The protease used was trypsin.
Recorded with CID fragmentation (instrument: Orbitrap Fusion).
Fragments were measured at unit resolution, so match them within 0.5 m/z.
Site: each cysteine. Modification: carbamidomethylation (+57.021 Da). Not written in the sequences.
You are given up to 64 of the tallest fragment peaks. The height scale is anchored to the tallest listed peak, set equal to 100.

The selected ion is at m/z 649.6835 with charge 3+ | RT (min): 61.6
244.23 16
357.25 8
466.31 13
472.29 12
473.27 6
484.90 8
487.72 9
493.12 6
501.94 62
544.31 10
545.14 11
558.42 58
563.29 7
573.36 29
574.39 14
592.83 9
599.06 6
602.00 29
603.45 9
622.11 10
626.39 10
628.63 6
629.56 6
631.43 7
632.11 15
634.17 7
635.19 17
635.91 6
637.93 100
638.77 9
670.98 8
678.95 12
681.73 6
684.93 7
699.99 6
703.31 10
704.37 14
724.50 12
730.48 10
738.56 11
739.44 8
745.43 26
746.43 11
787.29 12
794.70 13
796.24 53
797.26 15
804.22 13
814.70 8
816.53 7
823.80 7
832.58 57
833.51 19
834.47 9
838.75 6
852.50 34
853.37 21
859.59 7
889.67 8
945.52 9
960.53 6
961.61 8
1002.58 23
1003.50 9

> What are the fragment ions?
- 244.23: y2
- 357.25: y3
- 466.31: b8^2
- 472.29: y4
- 501.94: b9^2
- 558.42: b10^2
- 573.36: y5
- 574.39: y5 13C
- 592.83: b11-18^2
- 602.00: b11^2
- 626.39: y6-18
- 703.31: b6
- 738.56: b14^2
- 745.43: y7
- 746.43: y7 13C
- 796.24: b15^2
- 816.53: b7
- 832.58: y8
- 833.51: y8 13C
- 852.50: b16^2
- 945.52: y9
- 1002.58: b9
- 1003.50: b9 13C

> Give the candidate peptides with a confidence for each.
M(ox)NKAELIDAISTATDLPK
Certainty: confident
Lower-ranked matches: none

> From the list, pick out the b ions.
b6, b7, b8, b9, b10, b11, b14, b15 and b16.